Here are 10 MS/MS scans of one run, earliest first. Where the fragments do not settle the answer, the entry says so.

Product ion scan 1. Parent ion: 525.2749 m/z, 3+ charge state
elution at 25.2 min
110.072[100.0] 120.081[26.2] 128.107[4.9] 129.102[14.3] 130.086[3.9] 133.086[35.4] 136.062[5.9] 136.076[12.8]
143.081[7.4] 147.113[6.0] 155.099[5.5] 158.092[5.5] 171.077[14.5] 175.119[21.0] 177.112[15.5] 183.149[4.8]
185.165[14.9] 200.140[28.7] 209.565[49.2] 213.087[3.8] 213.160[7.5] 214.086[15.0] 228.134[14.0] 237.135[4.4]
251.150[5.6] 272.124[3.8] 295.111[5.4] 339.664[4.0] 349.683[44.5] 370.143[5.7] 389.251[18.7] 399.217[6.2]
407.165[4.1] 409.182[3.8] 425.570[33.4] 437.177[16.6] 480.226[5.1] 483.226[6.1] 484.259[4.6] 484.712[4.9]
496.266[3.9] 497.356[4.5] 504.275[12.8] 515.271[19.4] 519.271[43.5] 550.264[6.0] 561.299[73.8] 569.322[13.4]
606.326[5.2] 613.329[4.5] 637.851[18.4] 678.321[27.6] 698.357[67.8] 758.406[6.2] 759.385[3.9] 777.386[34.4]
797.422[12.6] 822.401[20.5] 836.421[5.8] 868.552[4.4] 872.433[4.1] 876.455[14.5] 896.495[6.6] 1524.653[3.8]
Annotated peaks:
110.072 → imm. H
561.299 → y5
698.357 → y6
349.683 → y6^2+
519.271 → p-18^3+
777.386 → b7
425.570 → y11^3+
200.140 → internal QV-28
678.321 → b6
175.119 → y1
389.251 → y3
637.851 → y11^2+
437.177 → b4
876.455 → b8
171.077 → b2
228.134 → internal QV
569.322 → y10^2+
504.275 → y4
797.422 → y7
143.081 → a2
896.495 → y8
399.217 → y7^2+
550.264 → b5
251.150 → internal HL
158.092 → y1-17
237.135 → internal VH
339.664 → b6^2+
759.385 → b7-18
272.124 → a3
409.182 → a4
Ranking:
  [Delta:H(2)C(2)]-SGEHLQVVHGDITR - medium, 70%

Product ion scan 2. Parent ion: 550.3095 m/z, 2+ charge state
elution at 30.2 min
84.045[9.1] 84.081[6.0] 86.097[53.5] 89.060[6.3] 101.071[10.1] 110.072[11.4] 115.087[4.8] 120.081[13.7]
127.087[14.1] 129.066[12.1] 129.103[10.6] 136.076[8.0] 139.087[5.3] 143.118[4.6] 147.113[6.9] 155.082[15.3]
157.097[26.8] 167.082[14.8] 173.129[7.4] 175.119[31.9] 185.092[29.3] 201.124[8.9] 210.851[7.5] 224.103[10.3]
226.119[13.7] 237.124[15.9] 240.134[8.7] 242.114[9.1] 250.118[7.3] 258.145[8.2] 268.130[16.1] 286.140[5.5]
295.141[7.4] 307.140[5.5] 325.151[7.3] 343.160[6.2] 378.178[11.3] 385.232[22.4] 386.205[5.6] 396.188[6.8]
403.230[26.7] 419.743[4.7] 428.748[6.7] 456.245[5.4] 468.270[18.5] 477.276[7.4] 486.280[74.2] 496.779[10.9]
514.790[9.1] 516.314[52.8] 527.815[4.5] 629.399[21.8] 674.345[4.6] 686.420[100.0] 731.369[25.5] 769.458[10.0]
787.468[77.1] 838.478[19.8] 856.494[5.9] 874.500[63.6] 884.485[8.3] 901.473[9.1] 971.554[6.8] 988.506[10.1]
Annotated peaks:
686.420 → y6
787.468 → y7
486.280 → y9^2+
874.500 → y8
86.097 → imm. L/I
516.314 → y4
175.119 → y1
185.092 → internal PS
157.097 → internal PS-28
403.230 → y3
385.232 → y7-18^2+
629.399 → y5
268.130 → internal PST-18
155.082 → internal GP
167.082 → internal PS-18
127.087 → internal GP-28
226.119 → b3
129.066 → b2
224.103 → internal GPS-18
101.071 → a2
769.458 → y7-18
514.790 → y10^2+
242.114 → internal GPS
84.045 → imm. E-18
477.276 → y9-18^2+
295.141 → b4-18
971.554 → y9
396.188 → b5-18
428.748 → y8-18^2+
343.160 → internal GPST
856.494 → y8-18
386.205 → y3-17
286.140 → internal PST
456.245 → internal PSTGI
Ranking:
  AGPSTGIIVER - high, 99%
Intensity explained: 74% | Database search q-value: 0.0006 | Order not fixed by the main ion series: V9-E10

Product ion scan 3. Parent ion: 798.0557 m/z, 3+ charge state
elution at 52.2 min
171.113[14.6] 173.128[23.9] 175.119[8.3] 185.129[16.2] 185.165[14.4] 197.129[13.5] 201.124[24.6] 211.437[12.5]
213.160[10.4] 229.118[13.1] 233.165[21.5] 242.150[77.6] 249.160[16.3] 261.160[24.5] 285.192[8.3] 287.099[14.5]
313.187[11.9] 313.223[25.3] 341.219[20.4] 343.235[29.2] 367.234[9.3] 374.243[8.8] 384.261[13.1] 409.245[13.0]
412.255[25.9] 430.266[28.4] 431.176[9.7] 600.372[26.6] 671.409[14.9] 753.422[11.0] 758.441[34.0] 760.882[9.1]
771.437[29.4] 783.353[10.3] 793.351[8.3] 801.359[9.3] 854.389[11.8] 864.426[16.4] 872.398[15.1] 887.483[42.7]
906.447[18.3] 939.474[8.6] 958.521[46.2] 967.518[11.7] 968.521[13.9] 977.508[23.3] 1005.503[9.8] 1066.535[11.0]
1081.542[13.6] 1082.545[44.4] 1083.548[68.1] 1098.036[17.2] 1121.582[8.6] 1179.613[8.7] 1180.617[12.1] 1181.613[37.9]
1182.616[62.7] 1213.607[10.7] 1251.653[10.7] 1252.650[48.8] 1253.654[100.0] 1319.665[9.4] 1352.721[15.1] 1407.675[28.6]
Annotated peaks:
242.150 → internal AGL
958.521 → y10
887.483 → y9
758.441 → y8
343.235 → y3
1407.675 → y14
430.266 → y4
600.372 → y6
412.255 → y4-18
201.124 → b2
173.128 → a2
872.398 → b9
671.409 → y7
287.099 → internal N[Deamidated]GN
854.389 → b9-18
783.353 → b8-18
431.176 → b4
801.359 → b8
760.882 → y15^2+
1121.582 → y11
Ranking:
  SLDDLDAAAIN[Deamidated]GNYAESAGLSPVK - medium, 80%
  SLDDLDAAAINGN[Deamidated]YAESAGLSPVK - very low, 10%

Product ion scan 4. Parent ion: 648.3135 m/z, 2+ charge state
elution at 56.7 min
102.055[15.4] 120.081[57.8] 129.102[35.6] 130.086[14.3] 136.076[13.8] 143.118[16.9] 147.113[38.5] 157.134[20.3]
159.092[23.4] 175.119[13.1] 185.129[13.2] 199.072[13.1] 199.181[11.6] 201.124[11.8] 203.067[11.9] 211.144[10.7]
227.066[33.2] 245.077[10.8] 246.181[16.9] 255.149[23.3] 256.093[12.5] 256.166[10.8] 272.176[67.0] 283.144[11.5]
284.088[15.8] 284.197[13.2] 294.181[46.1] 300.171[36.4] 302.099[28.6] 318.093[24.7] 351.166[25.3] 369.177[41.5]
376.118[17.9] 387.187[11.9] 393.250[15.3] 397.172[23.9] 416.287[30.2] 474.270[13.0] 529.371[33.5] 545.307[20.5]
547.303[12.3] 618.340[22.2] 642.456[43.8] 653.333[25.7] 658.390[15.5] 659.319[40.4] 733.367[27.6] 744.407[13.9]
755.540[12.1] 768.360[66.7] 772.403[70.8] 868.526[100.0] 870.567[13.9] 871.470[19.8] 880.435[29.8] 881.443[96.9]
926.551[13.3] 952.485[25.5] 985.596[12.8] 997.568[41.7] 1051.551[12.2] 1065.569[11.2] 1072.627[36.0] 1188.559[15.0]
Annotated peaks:
881.443 → y7
768.360 → y6
120.081 → imm. F
294.181 → y2
147.113 → y1
129.102 → y1-18
227.066 → b2-18
302.099 → b3
653.333 → y5
397.172 → b4-18
376.118 → internal DME
284.088 → b3-18
102.055 → a1
393.250 → y3
130.086 → y1-17
284.197 → internal GLL
1051.551 → y9
245.077 → b2
Ranking:
  EN[Deamidated]GLLDMEVFK - high, 98%
Intensity explained: 34% | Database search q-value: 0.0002 | Order not fixed by the main ion series: E1-N2, M7-E8

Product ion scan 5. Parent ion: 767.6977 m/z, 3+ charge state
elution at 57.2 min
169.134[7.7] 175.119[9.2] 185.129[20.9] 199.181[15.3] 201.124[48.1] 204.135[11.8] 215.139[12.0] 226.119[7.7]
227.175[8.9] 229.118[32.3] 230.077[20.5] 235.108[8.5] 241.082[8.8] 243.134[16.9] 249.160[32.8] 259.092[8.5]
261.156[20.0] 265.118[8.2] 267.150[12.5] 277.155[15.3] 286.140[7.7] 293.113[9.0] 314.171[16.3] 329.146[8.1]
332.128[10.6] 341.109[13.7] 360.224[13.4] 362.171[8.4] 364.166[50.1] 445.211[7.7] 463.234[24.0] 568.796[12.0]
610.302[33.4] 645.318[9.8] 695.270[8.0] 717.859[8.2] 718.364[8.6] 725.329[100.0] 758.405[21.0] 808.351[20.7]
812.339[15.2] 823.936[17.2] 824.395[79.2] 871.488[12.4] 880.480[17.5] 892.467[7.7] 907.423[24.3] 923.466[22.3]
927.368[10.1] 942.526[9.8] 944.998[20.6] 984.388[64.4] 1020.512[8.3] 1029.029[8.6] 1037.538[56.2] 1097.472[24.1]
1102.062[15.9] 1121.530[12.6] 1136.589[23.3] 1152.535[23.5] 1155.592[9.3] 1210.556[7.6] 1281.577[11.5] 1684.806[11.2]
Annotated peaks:
725.329 → y6
824.395 → y7
364.166 → y3
610.302 → y5
907.423 → b8
463.234 → y4
1152.535 → y10
923.466 → y8
185.129 → b2
808.351 → b7
314.171 → b3
204.135 → y2
1281.577 → y11
332.128 → internal AEM
362.171 → internal VN[Deamidated]F
1020.512 → b9
329.146 → internal N[Deamidated]NV
445.211 → b4
Ranking:
  LAEMEAYVLEN[Deamidated]NVVN[Deamidated]FVC[Carbamidomethyl]GK - low, 55%
  LAEMEAYVLENN[Deamidated]VVN[Deamidated]FVC[Carbamidomethyl]GK - low, 45%
These differ only in where the modification sits.

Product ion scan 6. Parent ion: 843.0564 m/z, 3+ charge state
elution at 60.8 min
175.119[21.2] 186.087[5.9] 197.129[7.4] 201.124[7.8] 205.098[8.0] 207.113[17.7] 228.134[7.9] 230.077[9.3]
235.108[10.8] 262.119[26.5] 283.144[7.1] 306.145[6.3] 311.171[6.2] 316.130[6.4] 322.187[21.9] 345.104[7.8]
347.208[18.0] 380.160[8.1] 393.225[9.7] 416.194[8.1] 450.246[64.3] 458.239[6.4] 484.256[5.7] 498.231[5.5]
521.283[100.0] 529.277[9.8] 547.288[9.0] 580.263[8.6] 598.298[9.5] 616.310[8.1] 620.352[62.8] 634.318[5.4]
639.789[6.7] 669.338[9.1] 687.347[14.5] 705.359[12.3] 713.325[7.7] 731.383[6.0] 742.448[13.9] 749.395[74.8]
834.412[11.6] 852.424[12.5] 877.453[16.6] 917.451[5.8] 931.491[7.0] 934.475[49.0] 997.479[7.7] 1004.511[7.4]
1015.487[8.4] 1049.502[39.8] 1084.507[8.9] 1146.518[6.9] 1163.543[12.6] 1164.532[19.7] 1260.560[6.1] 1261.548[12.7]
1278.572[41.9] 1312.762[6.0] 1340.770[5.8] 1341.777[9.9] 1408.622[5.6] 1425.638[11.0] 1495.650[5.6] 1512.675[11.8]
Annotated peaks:
521.283 → y5
749.395 → y7
450.246 → y4
620.352 → y6
934.475 → y9
1278.572 → y12
1049.502 → y10
262.119 → b3
322.187 → y2
175.119 → y1
1164.532 → y11
207.113 → internal SF-28
877.453 → y8
687.347 → b8-18
1261.548 → y12-17
852.424 → b9
705.359 → b8
1512.675 → y14
834.412 → b9-18
1425.638 → y13
235.108 → internal SF
529.277 → b6-18
393.225 → y3
230.077 → internal NN[Deamidated]
547.288 → b6
1084.507 → b11-18
1015.487 → b10
616.310 → b7-18
205.098 → b2
228.134 → internal GGL
345.104 → internal NN[Deamidated]N[Deamidated]
997.479 → b10-18
713.325 → y13^2+
1146.518 → y11-18
639.789 → y12^2+
458.239 → b5-18
306.145 → internal SAF
1260.560 → y12-18
731.383 → y7-18
186.087 → internal GQ
917.451 → y9-17
1495.650 → y14-17
1408.622 → y13-17
634.318 → b7
Ranking:
  FGGLTASAFYSFNN[Deamidated]N[Deamidated]GQEVAGAFR - low, 50%
  FGGLTASAFYSFN[Deamidated]NN[Deamidated]GQEVAGAFR - low, 45%
These differ only in where the modification sits.

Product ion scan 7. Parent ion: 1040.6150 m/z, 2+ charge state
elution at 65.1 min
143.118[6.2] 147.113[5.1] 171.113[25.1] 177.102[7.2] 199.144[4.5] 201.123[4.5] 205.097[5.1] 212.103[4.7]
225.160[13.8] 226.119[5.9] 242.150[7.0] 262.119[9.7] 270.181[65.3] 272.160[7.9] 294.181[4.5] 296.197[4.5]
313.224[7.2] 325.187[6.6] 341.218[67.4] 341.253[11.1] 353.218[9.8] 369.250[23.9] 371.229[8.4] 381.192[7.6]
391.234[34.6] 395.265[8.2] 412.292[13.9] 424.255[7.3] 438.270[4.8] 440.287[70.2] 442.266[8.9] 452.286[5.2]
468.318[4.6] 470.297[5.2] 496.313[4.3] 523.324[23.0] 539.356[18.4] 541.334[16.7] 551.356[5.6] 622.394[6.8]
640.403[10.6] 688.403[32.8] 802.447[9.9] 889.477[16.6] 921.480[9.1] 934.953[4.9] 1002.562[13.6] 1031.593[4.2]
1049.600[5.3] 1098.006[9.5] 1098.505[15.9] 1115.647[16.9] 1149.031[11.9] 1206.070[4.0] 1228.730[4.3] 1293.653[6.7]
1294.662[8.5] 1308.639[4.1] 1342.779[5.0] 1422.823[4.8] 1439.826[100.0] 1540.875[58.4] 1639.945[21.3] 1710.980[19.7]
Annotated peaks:
1439.826 → y13
440.287 → b5
341.218 → internal NIL
270.181 → b3
1540.875 → y14
391.234 → y3
688.403 → y6
171.113 → b2
369.250 → b4
1639.945 → y15
1710.980 → y16
539.356 → b6
1115.647 → y10
889.477 → y8
412.292 → a5
1002.562 → y9
341.253 → a4
640.403 → b7
802.447 → y7
371.229 → internal VAVT
272.160 → internal AVT
622.394 → b7-18
325.187 → internal PNI
143.118 → a2
551.356 → internal PNILL
147.113 → y1
1342.779 → y12
438.270 → internal PNIL
212.103 → internal PN
199.144 → internal VV
201.123 → internal VT
294.181 → y2
1228.730 → y11
1031.593 → p-17^2+
Ranking:
  VAVVAVTPNILLSNPSLPFK at M+1 - high, 99%
Intensity explained: 74% | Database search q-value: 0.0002 | Order not fixed by the main ion series: V1-A2, P15-L17

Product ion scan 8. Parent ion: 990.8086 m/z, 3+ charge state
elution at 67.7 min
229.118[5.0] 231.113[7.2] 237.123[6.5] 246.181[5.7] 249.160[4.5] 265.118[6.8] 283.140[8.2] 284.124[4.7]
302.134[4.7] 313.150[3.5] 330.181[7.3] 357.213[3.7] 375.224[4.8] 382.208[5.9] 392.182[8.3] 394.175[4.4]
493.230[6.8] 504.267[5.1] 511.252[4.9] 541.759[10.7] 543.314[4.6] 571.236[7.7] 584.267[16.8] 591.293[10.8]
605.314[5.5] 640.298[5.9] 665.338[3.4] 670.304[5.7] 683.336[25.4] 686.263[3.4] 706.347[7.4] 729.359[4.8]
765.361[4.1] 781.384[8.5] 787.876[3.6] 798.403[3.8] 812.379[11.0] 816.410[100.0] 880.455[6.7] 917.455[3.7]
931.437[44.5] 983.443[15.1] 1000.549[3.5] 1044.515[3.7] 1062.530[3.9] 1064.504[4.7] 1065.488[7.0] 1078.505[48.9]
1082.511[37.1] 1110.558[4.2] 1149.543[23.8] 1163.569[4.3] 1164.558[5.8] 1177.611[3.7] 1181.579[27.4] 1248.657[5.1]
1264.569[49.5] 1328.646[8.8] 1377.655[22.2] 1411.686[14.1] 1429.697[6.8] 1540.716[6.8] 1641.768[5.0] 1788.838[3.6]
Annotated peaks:
816.410 → y7
1264.569 → y11
1078.505 → y9
931.437 → y8
1082.511 → b11
1181.579 → b12
683.336 → b7
1149.543 → y10
1377.655 → y12
584.267 → b6
983.443 → b10
1411.686 → b14-18
812.379 → b8
1328.646 → b13
392.182 → internal YLD
283.140 → internal PGQ
571.236 → internal PNTEE
1065.488 → b11-17
1429.697 → b14
493.230 → internal TYLD
1540.716 → y13
265.118 → internal TY
237.123 → internal TY-28
382.208 → internal PGQV
1164.558 → b12-17
246.181 → y2
670.304 → internal PNTEEV
605.314 → y5
504.267 → y4
1641.768 → y14
229.118 → internal VE
511.252 → internal VFTY
375.224 → y3
1064.504 → b11-18
284.124 → b3-18
302.134 → b3
1163.569 → b12-18
798.403 → y7-18
357.213 → y3-18
1788.838 → y15
313.150 → internal PNT
Ranking:
  VSDPGQVEGNVVFTYLDAFDPNTEEVK at M+1 - high, 99%
Intensity explained: 83% | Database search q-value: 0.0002 | Order not fixed by the main ion series: V1-D3, P4-Q6, G9-N10, P21-N22, V26-K27

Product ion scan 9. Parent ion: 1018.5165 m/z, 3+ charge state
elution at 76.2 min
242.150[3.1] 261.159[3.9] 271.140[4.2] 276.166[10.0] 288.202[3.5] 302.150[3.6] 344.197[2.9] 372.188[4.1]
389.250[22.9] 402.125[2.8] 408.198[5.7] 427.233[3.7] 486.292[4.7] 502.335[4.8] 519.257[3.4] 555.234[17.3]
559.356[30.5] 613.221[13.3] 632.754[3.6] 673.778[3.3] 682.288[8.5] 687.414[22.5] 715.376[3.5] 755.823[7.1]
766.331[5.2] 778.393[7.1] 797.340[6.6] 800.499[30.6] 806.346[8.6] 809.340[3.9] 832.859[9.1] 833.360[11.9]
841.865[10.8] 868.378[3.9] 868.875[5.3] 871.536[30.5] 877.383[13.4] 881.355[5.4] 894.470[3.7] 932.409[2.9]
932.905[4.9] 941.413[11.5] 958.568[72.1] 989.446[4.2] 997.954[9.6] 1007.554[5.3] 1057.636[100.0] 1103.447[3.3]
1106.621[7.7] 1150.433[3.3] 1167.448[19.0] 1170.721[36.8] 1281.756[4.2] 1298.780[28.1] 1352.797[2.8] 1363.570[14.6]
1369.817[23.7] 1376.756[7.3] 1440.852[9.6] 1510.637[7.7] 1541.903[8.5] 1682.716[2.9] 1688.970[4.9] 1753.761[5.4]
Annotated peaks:
1057.636 → y10
958.568 → y9
1170.721 → y11
800.499 → y7
559.356 → y5
871.536 → y8
1298.780 → y12
1369.817 → y13
389.250 → y3
687.414 → y6
1167.448 → b12
555.234 → b6
1363.570 → b14
877.383 → b18^2+
613.221 → internal PNN[Deamidated]GND
833.360 → b17-17^2+
941.413 → b19^2+
841.865 → b17^2+
276.166 → y2
1440.852 → y14
997.954 → b20^2+
832.859 → b17-18^2+
806.346 → b16^2+
682.288 → b14^2+
1541.903 → y15
1510.637 → b15
755.823 → b15^2+
797.340 → b16-18^2+
408.198 → b5
1753.761 → b18
881.355 → b9
868.875 → b18-17^2+
766.331 → b8
932.905 → b19-17^2+
1688.970 → y16
502.335 → y4
1281.756 → y12-17
271.140 → internal AAQ
989.446 → b20-17^2+
372.188 → internal TAAQ
868.378 → b18-18^2+
632.754 → b13^2+
673.778 → b14-17^2+
1103.447 → b12-64
242.150 → internal QI
932.409 → b19-18^2+
344.197 → internal PVF
1682.716 → b17
1352.797 → y13-17
402.125 → internal N[Deamidated]GND
Ranking:
  GAHAAM[Oxidation]PNN[Deamidated]GNDPVFTAAQIVSALQGIITR at M+2 - fairly high, 90%
Intensity explained: 91% | Order not fixed by the main ion series: G1-A5, P7-N8, G10-D12, T29-R30

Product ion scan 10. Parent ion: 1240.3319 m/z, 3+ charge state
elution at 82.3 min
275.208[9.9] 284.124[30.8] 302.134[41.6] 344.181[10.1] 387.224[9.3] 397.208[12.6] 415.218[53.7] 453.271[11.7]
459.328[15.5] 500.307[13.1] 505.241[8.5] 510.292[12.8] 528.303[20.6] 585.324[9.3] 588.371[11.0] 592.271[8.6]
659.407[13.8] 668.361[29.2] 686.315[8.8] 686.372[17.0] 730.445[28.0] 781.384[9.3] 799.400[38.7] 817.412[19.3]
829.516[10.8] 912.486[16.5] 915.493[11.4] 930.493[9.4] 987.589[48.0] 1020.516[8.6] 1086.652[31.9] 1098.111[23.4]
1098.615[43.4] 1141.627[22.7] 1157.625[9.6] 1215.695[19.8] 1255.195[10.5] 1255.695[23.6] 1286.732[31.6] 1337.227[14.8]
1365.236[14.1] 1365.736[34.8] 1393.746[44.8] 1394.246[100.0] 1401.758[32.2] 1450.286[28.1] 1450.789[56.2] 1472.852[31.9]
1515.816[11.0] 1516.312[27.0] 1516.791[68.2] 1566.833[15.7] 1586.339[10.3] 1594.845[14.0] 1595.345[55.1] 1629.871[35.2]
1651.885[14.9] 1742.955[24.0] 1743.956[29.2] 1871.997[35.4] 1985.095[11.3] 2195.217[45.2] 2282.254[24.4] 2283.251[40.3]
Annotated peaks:
1394.246 → y27^2+ isotope
1516.791 → y15
1450.789 → y28^2+ isotope
1595.345 → y31^2+ isotope
415.218 → b4
987.589 → y10
2195.217 → y21
1393.746 → y27^2+
1098.615 → y21^2+ isotope
302.134 → b3
2283.251 → y22 isotope
799.400 → b8-18
1871.997 → y18
1629.871 → y16
1365.736 → y26^2+ isotope
1401.758 → y14
1086.652 → y11
1286.732 → y13
284.124 → b3-18
668.361 → b7-18
1743.956 → y17 isotope
1450.286 → y28^2+
730.445 → y7
1516.312 → y29^2+ isotope
2282.254 → y22
1742.955 → y17
1255.695 → y24^2+ isotope
1098.111 → y21^2+
1141.627 → y22^2+
528.303 → b5
1215.695 → y12
817.412 → b8
686.372 → b7
912.486 → b9-18
459.328 → y4
1365.236 → y26^2+
1594.845 → y31^2+
659.407 → y6
500.307 → a5
510.292 → b5-18
397.208 → b4-18
453.271 → internal PLIE
1985.095 → y19
1515.816 → y29^2+
588.371 → y5
829.516 → y8
1255.195 → y24^2+
1586.339 → y31-17^2+
344.181 → internal TEL
275.208 → y2
930.493 → b9
387.224 → a4
585.324 → b6
Ranking:
  ATELLGTMLGGYNISPLIELLDDAEVGTVAAEALKK at M+3 - high, 98%
Intensity explained: 91% | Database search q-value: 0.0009 | Order not fixed by the main ion series: A1-E3, G11-Y12, N13-I14, P16-L17, G27-T28, A33-L34

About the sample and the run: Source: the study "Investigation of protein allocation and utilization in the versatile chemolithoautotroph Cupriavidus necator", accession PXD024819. Species sampled: Cupriavidus necator H16. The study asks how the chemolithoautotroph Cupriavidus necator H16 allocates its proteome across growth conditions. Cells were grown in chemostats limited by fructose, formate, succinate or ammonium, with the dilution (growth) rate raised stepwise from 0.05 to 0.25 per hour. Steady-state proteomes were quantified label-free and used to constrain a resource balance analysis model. The sample: strain: H16 (DSM 428); genome: GCA_000009285.2; material: whole cells; setting: chemostat steady state; medium: minimal medium, ammonium limitation (fructose carbon source); dilution rate: 0.25 per hour. Peptides were produced with trypsin as the protease. Acquisition details: instrument Q Exactive HF, fragmentation HCD.